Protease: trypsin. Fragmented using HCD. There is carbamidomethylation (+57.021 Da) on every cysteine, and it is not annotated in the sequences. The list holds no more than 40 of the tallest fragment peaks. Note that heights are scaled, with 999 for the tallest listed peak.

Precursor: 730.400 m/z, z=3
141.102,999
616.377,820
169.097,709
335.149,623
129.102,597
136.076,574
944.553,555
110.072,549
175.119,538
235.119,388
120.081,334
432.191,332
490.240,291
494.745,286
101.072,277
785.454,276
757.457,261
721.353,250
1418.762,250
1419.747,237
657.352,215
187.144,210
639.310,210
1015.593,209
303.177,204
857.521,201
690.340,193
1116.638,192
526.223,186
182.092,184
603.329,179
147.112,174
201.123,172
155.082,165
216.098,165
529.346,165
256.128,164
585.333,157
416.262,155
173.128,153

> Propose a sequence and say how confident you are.
PAPASPHISSQTASQLSLLQR [good]

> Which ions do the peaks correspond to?
101.072 is imm(Q) | 110.072 is imm(H) | 141.102 is a2 | 169.097 is b2 | 173.128 is internal IS-28 | 175.119 is y1 | 201.123 is internal IS | 216.098 is internal SQ | 235.119 is internal PH | 256.128 is internal PAS | 303.177 is y2 | 416.262 is y3 | 490.240 is internal PASPH | 529.346 is y4 | 603.329 is internal PASPHI | 616.377 is y5 | 857.521 is y7 | 944.553 is y8 | 1015.593 is y9 | 1116.638 is y10 | 1418.762 is y13

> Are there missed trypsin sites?
No site was missed.

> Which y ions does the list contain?
y1, y2, y3, y4, y5, y7, y8, y9, y10 and y13.

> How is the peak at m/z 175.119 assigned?
The identity of the m/z 175.119 peak is y1: the last residue (R), charge 1+.

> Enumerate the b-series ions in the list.
b2.